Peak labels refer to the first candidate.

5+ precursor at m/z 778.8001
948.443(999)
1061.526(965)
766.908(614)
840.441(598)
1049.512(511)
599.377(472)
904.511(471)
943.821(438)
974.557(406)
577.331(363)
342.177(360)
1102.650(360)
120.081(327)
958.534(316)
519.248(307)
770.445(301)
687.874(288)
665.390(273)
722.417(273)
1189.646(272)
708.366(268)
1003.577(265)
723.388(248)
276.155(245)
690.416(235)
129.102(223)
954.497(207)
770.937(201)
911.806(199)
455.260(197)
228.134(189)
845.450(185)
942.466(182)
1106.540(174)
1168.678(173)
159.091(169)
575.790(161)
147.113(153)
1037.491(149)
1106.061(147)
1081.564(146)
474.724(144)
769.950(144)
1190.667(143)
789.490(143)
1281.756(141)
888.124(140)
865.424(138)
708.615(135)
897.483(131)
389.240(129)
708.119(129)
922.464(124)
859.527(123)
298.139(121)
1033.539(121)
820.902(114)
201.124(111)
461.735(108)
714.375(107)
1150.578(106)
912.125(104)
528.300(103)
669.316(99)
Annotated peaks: immonium F at 120.081, y1-H2O at 129.102, y1 at 147.113, immonium W at 159.091, int PAE at 298.139, b8++ at 474.724, y6 at 577.331, y13++ at 687.874, y7 at 690.416, y14++ at 723.388, y15++ at 766.908, y8 at 789.490, y16++ at 840.441, b16++ at 865.424, y9 at 904.511, b18++ at 942.466, y28+++ at 943.821, b8 at 948.443, y18++ at 954.497, y10 at 1003.577, a9 at 1033.539, b20++ at 1049.512, b9 at 1061.526, b21++ at 1106.061
Suggested sequence: EFRVEASELPAEGAKDPGVDLFSAGQWVDVIGTSKGK (90%)
Chemical formula: C173H269N45O57; Calculated monoisotopic mass: 3888.9534 Da; Backbone bonds with an ion: 16 of 36; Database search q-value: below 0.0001
Probably mixed in: INNLKDFLPLLEK, charge 2, m/z 778.96; its peaks: b2 at 228.134, y2 at 276.155, b3 at 342.177, y3 at 389.240, b4 at 455.260, y5 at 599.377, b7 at 845.450, y7 at 859.527, b8 at 958.534, y8 at 974.557, y9 at 1102.650, b10 at 1168.678, b11 at 1281.756

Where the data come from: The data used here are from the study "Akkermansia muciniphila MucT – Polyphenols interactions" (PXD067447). The sample derives from Akkermansia muciniphila ATCC BAA-835. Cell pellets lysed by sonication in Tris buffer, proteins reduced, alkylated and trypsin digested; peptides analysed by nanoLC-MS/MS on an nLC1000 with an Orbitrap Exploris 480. Protein cleavage by trypsin. The peptide ions were fragmented by HCD; the mass spectrometer was Orbitrap Exploris 480.